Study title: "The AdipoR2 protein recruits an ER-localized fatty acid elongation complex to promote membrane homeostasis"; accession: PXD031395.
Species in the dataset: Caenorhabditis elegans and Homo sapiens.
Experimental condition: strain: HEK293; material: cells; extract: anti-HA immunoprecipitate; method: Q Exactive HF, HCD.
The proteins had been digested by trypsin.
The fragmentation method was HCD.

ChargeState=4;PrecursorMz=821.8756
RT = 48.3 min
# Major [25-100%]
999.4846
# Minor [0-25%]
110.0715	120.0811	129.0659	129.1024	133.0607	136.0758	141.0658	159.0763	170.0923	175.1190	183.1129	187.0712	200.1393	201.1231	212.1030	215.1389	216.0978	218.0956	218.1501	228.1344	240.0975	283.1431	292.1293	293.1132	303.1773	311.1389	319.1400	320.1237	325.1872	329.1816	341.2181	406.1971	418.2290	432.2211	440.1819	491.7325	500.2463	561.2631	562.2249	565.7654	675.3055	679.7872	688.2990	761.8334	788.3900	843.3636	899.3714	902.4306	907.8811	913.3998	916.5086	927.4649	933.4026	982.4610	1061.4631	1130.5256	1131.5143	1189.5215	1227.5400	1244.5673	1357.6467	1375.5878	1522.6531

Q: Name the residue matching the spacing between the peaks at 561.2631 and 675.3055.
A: The spacing of 114.0424 matches asparagine (N), whose residue mass is 114.0429.

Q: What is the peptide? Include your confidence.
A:
1. ADNNFNKEQQN(deam)AFYEILNMPNLNEEQR, 95%

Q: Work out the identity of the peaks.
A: y1 = 175.1190, y2 = 303.1773, y3 = 432.2211, y4 = 561.2631, y5 = 675.3055, y6 = 788.3900, y7 = 902.4306, y8 = 999.4846, y8++ = 500.2463, y9 = 1130.5256, y9++ = 565.7654, y10 = 1244.5673, y11 = 1357.6467, b2 = 187.0712, b5 = 562.2249, b8 = 933.4026, b9 = 1061.4631, b10 = 1189.5215, b12 = 1375.5878, b12++ = 688.2990, b13 = 1522.6531, b13++ = 761.8334, b14++ = 843.3636, b15++ = 907.8811, y8-NH3 = 982.4610, y8-NH3++ = 491.7325, y10-NH3 = 1227.5400, b12-NH3++ = 679.7872, b15-NH3++ = 899.3714, a2 = 159.0763, internal-LN-CO = 200.1393, internal-PN = 212.1030, internal-LN = 228.1344, internal-FY-CO = 283.1431, internal-YE = 293.1132, internal-FY = 311.1389, internal-PNL = 325.1872, internal-ILN = 341.2181, internal-YEI = 406.1971, internal-FYE = 440.1819, F immonium = 120.0811, Y immonium = 136.0758

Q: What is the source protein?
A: Immunoglobulin G-binding protein A (spa, P38507, Staphylococcus aureus), residues 154 to 180.

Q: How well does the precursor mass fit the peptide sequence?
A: Theoretical m/z 821.8783; mass error -3.3 ppm.